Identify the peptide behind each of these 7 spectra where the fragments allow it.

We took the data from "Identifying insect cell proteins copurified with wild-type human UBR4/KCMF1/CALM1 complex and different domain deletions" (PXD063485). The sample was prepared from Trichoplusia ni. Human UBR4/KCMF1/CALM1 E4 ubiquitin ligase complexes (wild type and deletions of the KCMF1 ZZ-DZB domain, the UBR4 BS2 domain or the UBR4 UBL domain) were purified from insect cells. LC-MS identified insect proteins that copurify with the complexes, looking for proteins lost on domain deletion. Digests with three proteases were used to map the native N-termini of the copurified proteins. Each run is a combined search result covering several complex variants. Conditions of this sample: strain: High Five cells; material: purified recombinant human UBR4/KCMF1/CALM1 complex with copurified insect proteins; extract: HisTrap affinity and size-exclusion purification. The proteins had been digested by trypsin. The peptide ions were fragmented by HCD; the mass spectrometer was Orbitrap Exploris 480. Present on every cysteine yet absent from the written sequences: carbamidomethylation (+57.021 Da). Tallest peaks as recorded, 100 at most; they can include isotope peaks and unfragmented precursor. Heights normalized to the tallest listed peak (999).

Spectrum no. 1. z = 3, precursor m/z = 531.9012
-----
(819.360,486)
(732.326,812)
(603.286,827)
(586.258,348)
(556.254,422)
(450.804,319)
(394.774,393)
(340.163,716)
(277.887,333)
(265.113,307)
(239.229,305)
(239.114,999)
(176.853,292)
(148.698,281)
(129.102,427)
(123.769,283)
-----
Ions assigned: [(603.286, "y5"), (732.326, "y6 +E"), (819.360, "y7 +S"), (239.114, "b2 +TH"), (340.163, "b3 +T"), (129.102, "y1-H2O"), (586.258, "y5-NH3"), (556.254, "b5-H2O")]
Match: THTFSNSSENNNNK
Posterior probability: 90%

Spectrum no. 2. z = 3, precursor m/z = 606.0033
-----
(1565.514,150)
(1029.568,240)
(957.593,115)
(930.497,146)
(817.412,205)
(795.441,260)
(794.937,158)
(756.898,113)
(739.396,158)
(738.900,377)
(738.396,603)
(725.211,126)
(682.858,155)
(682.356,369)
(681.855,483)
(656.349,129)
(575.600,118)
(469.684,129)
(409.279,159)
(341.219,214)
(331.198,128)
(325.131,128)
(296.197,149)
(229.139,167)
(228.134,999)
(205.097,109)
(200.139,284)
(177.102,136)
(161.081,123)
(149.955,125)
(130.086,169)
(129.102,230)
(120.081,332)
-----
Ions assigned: [(331.198, "y3 +PSK"), (817.412, "y7"), (930.497, "y8 +I"), (1029.568, "y9 +V"), (681.855, "y12++ +GFE"), (738.396, "y13++ +L"), (794.937, "y14++ +I"), (228.134, "b2 +LN"), (341.219, "b3 +I"), (129.102, "y1-H2O"), (130.086, "y1-NH3"), (200.139, "a2"), (177.102, "internal GF-CO"), (205.097, "internal GF"), (120.081, "F immonium"), (229.139, "b2 13C"), (682.356, "y12++ 13C"), (682.858, "y12++ 13C2"), (738.900, "y13++ 13C"), (739.396, "y13++ 13C2"), (795.441, "y14++ 13C")]
Match: LNILGFEVIDRQSPSK
Posterior probability: 90%

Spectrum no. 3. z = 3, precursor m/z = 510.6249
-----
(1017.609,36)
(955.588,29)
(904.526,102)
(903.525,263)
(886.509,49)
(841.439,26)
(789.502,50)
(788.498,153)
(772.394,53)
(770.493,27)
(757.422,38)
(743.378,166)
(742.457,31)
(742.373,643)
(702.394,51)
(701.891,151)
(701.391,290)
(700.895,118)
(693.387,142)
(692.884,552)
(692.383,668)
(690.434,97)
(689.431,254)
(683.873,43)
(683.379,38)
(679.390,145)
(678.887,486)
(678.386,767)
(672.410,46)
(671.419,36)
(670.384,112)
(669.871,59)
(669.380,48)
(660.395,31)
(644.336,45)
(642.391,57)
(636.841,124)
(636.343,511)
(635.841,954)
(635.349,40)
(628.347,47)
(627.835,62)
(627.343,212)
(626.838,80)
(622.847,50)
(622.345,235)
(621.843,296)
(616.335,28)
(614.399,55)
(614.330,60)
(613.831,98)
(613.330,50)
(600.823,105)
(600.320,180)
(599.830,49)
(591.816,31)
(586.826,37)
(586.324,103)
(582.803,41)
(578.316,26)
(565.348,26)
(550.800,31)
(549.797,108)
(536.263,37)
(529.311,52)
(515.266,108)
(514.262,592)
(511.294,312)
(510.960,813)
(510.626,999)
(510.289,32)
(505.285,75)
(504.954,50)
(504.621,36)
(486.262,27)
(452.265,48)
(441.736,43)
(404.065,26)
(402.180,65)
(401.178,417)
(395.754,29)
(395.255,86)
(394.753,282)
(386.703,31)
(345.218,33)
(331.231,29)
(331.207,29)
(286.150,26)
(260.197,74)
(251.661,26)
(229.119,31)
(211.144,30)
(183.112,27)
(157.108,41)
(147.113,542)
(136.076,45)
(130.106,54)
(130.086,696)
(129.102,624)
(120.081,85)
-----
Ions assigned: [(147.113, "y1 +K"), (260.197, "y2 +L"), (331.231, "y3 +A"), (689.431, "y6 +TRT"), (345.218, "y6++"), (788.498, "y7 +V"), (394.753, "y7++"), (903.525, "y8 +D"), (452.265, "y8++"), (565.348, "y10++ +LL"), (286.150, "b2 +RE"), (401.178, "b3 +D"), (514.262, "b4 +L"), (627.343, "b5 +L"), (742.373, "b6 +D"), (841.439, "b7 +V"), (549.797, "b9++ +TR"), (600.320, "b10++ +T"), (635.841, "b11++ +A"), (692.383, "b12++ +L"), (129.102, "y1-H2O"), (130.086, "y1-NH3"), (671.419, "y6-H2O"), (672.410, "y6-NH3"), (770.493, "y7-H2O"), (678.386, "y12-H2O++"), (626.838, "b11-H2O++"), (683.379, "b12-H2O++"), (683.873, "b12-NH3++"), (504.621, "precursor-H2O+++"), (504.954, "precursor-NH3+++"), (510.626, "precursor+++"), (229.119, "internal DL"), (130.106, "y1-H2O 13C"), (395.255, "y7++ 13C"), (395.754, "y7++ 13C2"), (402.180, "b3 13C"), (505.285, "precursor-NH3+++ 13C"), (510.960, "precursor+++ 13C"), (511.294, "precursor+++ 13C2"), (515.266, "b4 13C"), (600.823, "b10++ 13C"), (628.347, "b5 13C"), (636.343, "b11++ 13C"), (636.841, "b11++ 13C2"), (678.887, "y12-H2O++ 13C"), (679.390, "y12-H2O++ 13C2"), (690.434, "y6 13C"), (692.884, "b12++ 13C"), (693.387, "b12++ 13C2"), (743.378, "b6 13C"), (789.502, "y7 13C"), (904.526, "y8 13C")]
Match: REDLLDVTRTALK
Posterior probability: 99%

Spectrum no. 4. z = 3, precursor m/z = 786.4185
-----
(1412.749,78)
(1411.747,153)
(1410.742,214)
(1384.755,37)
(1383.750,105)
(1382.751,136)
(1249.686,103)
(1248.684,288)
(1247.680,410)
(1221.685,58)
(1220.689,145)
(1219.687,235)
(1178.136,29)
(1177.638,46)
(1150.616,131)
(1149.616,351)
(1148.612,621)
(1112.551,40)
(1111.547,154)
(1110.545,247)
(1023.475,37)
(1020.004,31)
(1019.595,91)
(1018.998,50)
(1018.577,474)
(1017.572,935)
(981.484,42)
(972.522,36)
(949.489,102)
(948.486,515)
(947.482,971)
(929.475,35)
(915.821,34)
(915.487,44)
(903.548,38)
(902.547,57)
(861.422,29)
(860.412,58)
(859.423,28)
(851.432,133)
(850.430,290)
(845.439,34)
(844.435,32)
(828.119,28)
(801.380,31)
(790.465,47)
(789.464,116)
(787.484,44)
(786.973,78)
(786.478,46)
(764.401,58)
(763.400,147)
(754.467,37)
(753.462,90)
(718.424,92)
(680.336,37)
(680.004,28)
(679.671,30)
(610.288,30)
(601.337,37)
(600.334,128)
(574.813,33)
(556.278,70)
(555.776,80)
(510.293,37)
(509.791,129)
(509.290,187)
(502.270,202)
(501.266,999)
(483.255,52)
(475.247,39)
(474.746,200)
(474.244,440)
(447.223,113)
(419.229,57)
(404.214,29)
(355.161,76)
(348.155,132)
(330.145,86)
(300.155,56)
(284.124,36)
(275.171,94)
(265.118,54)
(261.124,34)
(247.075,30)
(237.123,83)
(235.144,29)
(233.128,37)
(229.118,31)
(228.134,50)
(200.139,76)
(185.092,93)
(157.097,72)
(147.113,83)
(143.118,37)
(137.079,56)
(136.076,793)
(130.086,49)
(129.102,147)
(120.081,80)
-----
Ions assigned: [(147.113, "y1 +K"), (275.171, "y3 +GA"), (404.214, "y4 +E"), (501.266, "y5 +P"), (600.334, "y6 +V"), (763.400, "y7 +Y"), (850.430, "y8 +S"), (947.482, "y9 +P"), (474.244, "y9++"), (1110.545, "y10 +Y"), (555.776, "y10++"), (265.118, "b2 +TY"), (718.424, "b6"), (789.464, "b7 +A"), (902.547, "b8 +L"), (1017.572, "b9 +D"), (509.290, "b9++"), (1148.612, "b10 +M"), (574.813, "b10++"), (1247.680, "b11 +V"), (1410.742, "b12 +Y"), (129.102, "y1-H2O"), (130.086, "y1-NH3"), (200.139, "y2-H2O"), (483.255, "y5-H2O"), (929.475, "y9-H2O"), (237.123, "a2"), (1219.687, "a11"), (1382.751, "a12"), (157.097, "internal PS-CO"), (185.092, "internal PS"), (229.118, "internal LD"), (233.128, "internal YP-CO"), (247.075, "internal DM"), (261.124, "internal YP"), (284.124, "internal PEG"), (300.155, "internal ALD"), (330.145, "internal YPS-H2O"), (348.155, "internal YPS"), (355.161, "internal PEGA"), (447.223, "internal VYPS"), (136.076, "Y immonium"), (137.079, "Y immonium 13C"), (474.746, "y9++ 13C"), (475.247, "y9++ 13C2"), (502.270, "y5 13C"), (509.791, "b9++ 13C"), (510.293, "b9++ 13C2"), (556.278, "y10++ 13C"), (601.337, "y6 13C"), (764.401, "y7 13C"), (790.465, "b7 13C"), (851.432, "y8 13C"), (903.548, "b8 13C"), (948.486, "y9 13C"), (949.489, "y9 13C2"), (1018.577, "b9 13C"), (1111.547, "y10 13C"), (1112.551, "y10 13C2"), (1149.616, "b10 13C"), (1150.616, "b10 13C2"), (1220.689, "a11 13C"), (1221.685, "a11 13C2"), (1248.684, "b11 13C"), (1249.686, "b11 13C2"), (1383.750, "a12 13C"), (1384.755, "a12 13C2"), (1411.747, "b12 13C"), (1412.749, "b12 13C2")]
Match: TYARILALDMVYPSYVPEGAK
Posterior probability: 90%

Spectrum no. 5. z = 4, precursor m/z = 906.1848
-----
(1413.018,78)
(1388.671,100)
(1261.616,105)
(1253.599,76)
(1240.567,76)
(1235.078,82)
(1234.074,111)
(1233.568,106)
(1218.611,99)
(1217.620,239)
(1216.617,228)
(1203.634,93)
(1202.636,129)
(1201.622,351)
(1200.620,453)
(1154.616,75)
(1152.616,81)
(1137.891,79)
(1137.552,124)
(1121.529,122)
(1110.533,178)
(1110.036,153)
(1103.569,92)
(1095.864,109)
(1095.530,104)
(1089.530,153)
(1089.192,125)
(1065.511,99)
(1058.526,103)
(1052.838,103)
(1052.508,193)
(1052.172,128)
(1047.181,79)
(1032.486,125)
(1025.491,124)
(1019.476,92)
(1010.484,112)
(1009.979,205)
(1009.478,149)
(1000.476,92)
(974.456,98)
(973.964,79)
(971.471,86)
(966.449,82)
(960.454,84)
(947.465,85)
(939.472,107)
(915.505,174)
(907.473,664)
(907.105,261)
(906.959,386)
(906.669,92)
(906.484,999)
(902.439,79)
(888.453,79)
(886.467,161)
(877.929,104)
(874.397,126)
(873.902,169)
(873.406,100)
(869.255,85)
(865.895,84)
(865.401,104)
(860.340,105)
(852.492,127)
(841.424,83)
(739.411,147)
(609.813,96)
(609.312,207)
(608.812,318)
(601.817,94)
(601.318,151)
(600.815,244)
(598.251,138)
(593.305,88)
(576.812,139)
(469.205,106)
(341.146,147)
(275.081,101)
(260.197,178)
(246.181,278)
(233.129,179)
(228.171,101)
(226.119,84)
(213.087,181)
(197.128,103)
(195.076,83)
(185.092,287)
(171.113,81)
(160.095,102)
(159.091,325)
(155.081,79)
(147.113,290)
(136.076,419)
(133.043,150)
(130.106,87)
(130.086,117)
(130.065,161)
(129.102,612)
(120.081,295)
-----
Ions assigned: [(147.113, "y1 +K"), (246.181, "y2 +V"), (915.505, "y8"), (1216.617, "y11 +PGM[+15.9949]"), (608.812, "y11++"), (213.087, "b2 +DP"), (341.146, "b3 +Q"), (469.205, "b4 +Q"), (598.251, "b5 +E"), (860.340, "b7 +DF"), (865.401, "b15++"), (129.102, "y1-H2O"), (130.086, "y1-NH3"), (228.171, "y2-H2O"), (1152.616, "y11-CH4SO"), (576.812, "y11-CH4SO++"), (195.076, "b2-H2O"), (185.092, "a2"), (120.081, "F immonium"), (136.076, "Y immonium"), (130.106, "y1-H2O 13C"), (609.312, "y11++ 13C"), (609.813, "y11++ 13C2"), (865.895, "b15++ 13C"), (1217.620, "y11 13C")]
Match: DPQQEDFLQGRMLGNPYSSLEPGM[+15.9949]GPLMRDVK
Posterior probability: 70%
Competing matches: DPQQEDFLQGRM[+15.9949]LGNPYSSLEPGMGPLMRDVK - 15%
Same sequence; the site is what is uncertain.

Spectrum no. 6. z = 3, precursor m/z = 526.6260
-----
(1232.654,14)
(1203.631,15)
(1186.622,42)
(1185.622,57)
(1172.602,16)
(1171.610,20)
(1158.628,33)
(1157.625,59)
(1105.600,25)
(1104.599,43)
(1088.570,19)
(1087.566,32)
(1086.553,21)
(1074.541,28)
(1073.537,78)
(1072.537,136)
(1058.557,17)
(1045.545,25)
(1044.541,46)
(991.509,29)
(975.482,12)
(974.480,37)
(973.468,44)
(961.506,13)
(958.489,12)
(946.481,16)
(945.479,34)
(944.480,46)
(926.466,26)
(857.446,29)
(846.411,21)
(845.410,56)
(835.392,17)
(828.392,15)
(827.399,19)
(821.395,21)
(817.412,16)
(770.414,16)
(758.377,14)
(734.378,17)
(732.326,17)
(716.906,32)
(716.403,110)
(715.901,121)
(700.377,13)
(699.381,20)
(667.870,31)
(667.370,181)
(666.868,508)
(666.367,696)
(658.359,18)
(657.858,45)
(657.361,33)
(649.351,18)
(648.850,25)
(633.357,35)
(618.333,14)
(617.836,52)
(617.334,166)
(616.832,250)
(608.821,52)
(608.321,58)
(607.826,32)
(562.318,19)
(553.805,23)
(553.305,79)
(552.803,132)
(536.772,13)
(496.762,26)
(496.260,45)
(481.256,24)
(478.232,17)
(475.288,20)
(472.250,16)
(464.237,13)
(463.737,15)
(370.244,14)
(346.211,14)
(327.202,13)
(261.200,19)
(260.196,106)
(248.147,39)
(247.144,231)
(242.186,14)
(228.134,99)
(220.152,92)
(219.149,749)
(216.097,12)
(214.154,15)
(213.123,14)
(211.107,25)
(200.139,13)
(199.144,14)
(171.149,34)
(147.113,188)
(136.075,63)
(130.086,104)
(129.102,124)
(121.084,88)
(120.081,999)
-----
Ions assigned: [(147.113, "y1 +K"), (260.196, "y2 +L"), (475.288, "y4 +SQ"), (562.318, "y5 +S"), (633.357, "y6 +A"), (991.509, "y9 +SRD"), (496.260, "y9++"), (1104.599, "y10 +L"), (552.803, "y10++"), (1232.654, "y11 +Q"), (616.832, "y11++"), (666.367, "y12++ +V"), (715.901, "y13++ +V"), (247.144, "b2 +FV"), (346.211, "b3 +V"), (129.102, "y1-H2O"), (130.086, "y1-NH3"), (242.186, "y2-H2O"), (370.244, "y3-H2O"), (1087.566, "y10-NH3"), (607.826, "y11-H2O++"), (608.321, "y11-NH3++"), (657.858, "y12-NH3++"), (657.361, "b6-NH3"), (1086.553, "b10-NH3"), (219.149, "a2"), (171.149, "internal VV-CO"), (199.144, "internal VV"), (200.139, "internal VQ-CO"), (216.097, "internal SQ"), (228.134, "internal VQ"), (327.202, "internal VVQ"), (472.250, "internal LSRD"), (120.081, "F immonium"), (121.084, "F immonium 13C"), (220.152, "a2 13C"), (248.147, "b2 13C"), (261.200, "y2 13C"), (496.762, "y9++ 13C"), (553.305, "y10++ 13C"), (553.805, "y10++ 13C2"), (608.821, "y11-NH3++ 13C"), (617.334, "y11++ 13C"), (617.836, "y11++ 13C2"), (618.333, "y11++ 13C3"), (658.359, "y12-NH3++ 13C"), (666.868, "y12++ 13C"), (667.370, "y12++ 13C2"), (667.870, "y12++ 13C3"), (716.403, "y13++ 13C"), (716.906, "y13++ 13C2"), (1088.570, "y10-NH3 13C"), (1105.600, "y10 13C")]
Match: FVVQLSRDASSQLK
Posterior probability: 99%

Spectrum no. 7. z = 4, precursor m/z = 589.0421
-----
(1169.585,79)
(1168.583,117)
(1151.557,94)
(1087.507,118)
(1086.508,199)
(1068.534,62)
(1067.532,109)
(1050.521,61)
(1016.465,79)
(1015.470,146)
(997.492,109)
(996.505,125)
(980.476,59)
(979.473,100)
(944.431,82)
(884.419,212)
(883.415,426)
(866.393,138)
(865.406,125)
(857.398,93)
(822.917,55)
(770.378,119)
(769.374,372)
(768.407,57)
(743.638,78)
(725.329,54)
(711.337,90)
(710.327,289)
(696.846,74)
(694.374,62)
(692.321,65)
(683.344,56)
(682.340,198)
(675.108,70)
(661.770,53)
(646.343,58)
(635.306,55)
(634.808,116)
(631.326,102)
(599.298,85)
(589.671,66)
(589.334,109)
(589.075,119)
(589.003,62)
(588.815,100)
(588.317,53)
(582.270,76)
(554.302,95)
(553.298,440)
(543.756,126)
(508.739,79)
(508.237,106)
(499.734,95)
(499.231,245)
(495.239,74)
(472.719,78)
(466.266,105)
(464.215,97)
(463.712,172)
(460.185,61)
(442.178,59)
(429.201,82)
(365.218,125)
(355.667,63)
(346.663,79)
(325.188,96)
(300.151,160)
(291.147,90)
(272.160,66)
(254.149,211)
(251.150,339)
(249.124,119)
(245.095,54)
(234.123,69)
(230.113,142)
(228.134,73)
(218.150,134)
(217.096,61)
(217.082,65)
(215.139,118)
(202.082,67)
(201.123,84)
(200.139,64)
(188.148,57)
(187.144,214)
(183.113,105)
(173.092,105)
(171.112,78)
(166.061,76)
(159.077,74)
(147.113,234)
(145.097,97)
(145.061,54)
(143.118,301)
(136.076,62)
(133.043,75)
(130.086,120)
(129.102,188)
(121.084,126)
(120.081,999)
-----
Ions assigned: [(147.113, "y1 +K"), (218.150, "y2 +A"), (365.218, "y3 +F"), (183.113, "y3++"), (466.266, "y4 +T"), (553.298, "y5 +S"), (682.340, "y6 +E"), (769.374, "y7 +S"), (883.415, "y8 +N"), (996.505, "y9 +L"), (1067.532, "y10 +A"), (1168.583, "y11 +T"), (251.150, "b2 +LH"), (495.239, "b4 +PM[+15.9949]"), (582.270, "b5 +S"), (710.327, "b6 +Q"), (355.667, "b6++"), (857.398, "b7 +F"), (429.201, "b7++"), (944.431, "b8 +S"), (472.719, "b8++"), (1015.470, "b9 +A"), (508.237, "b9++"), (1086.508, "b10 +A"), (543.756, "b10++"), (129.102, "y1-H2O"), (130.086, "y1-NH3"), (200.139, "y2-H2O"), (201.123, "y2-NH3"), (865.406, "y8-H2O"), (866.393, "y8-NH3"), (979.473, "y9-NH3"), (1151.557, "y11-NH3"), (692.321, "b6-H2O"), (346.663, "b6-H2O++"), (463.712, "b8-H2O++"), (499.231, "b9-H2O++"), (634.808, "b12-H2O++"), (143.118, "internal AV-CO"), (145.097, "internal TA-CO"), (159.077, "internal SA"), (171.112, "internal AV"), (173.092, "internal TA"), (202.082, "internal NS"), (217.082, "internal SE"), (228.134, "internal LN"), (230.113, "internal SAA"), (245.095, "internal PM[+15.9949]"), (249.124, "internal TF"), (254.149, "internal AVT-H2O"), (272.160, "internal AVT"), (460.185, "internal PM[+15.9949]SQ"), (120.081, "F immonium"), (121.084, "F immonium 13C"), (464.215, "b8-H2O++ 13C"), (499.734, "b9-H2O++ 13C"), (508.739, "b9++ 13C"), (554.302, "y5 13C"), (635.306, "b12-H2O++ 13C"), (683.344, "y6 13C"), (770.378, "y7 13C"), (884.419, "y8 13C"), (980.476, "y9-NH3 13C"), (1016.465, "b9 13C"), (1068.534, "y10 13C"), (1087.507, "b10 13C"), (1169.585, "y11 13C")]
Match: LHPM[+15.9949]SQFSAAVTALNSESTFAK
Posterior probability: 99%